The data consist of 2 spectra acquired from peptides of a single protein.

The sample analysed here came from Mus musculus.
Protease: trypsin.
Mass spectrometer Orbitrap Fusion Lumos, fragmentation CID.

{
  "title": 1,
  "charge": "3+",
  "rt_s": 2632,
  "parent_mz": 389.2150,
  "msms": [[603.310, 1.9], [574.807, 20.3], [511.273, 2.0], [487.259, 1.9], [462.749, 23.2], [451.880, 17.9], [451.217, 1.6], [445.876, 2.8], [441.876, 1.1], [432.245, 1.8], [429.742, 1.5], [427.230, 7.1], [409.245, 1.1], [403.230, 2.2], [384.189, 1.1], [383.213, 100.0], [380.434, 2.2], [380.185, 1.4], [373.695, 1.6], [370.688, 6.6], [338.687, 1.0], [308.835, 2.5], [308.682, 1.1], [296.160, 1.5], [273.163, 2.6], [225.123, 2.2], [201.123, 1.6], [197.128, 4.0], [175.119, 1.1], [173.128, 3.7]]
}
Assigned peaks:
mz,ion
175.119,y1
225.123,b2-NH3
273.163,b5-H2O++
296.160,b3-NH3
308.682,b6-H2O++
308.835,y8+++
370.688,y6++
373.695,b7-NH3++
383.213,p-H2O+++
403.230,y3
409.245,b4-NH3
427.230,y7++
429.742,b8-H2O++
462.749,y8++
487.259,b9-H2O++
603.310,y5
Best hit: QIALHAELDR
Confidence: almost certain, 99%

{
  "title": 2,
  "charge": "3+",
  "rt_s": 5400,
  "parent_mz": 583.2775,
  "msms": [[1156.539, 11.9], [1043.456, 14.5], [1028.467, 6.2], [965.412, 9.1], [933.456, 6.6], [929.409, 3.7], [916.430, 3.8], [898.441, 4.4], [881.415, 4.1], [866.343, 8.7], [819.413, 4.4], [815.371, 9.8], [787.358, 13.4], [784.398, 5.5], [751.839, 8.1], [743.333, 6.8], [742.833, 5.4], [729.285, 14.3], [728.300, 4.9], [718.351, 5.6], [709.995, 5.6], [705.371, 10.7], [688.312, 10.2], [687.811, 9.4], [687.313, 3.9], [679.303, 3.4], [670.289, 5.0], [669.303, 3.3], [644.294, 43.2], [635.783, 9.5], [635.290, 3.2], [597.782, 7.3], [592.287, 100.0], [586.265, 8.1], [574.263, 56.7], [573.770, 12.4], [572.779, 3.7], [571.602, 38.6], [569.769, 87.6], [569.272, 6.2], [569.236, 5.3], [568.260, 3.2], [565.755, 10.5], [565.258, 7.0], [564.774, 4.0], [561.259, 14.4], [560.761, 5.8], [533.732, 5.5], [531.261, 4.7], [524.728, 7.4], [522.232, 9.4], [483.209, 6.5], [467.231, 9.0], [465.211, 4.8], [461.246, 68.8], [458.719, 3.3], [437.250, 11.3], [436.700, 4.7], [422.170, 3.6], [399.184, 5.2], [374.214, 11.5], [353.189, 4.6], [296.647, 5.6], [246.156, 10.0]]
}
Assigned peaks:
mz,ion
246.156,y2
296.647,y5++
353.189,y6++
374.214,y3
422.170,b3-NH3
458.719,y9-NH3++
461.246,y4
467.231,y9++
531.261,y10++
568.260,b4-H2O
569.236,b4-NH3
572.779,y11-H2O++
586.265,b4
592.287,y5
669.303,b5-H2O
670.289,b5-NH3
687.313,b5
705.371,y6
815.371,b6
819.413,y7
916.430,y9-NH3
929.409,b8
933.456,y9
1043.456,b9
1156.539,b10
Best hit: QFYFTQGGNLMSQAR
Confidence: almost certain, 99%

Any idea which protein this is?
DCC-interacting protein 13-alpha (Appl1, Q8K3H0).

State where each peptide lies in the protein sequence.
QFYFTQGGNLMSQAR (300-314), QIALHAELDR (623-632).

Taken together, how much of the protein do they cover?
4% coverage, from 25 of 707 residues.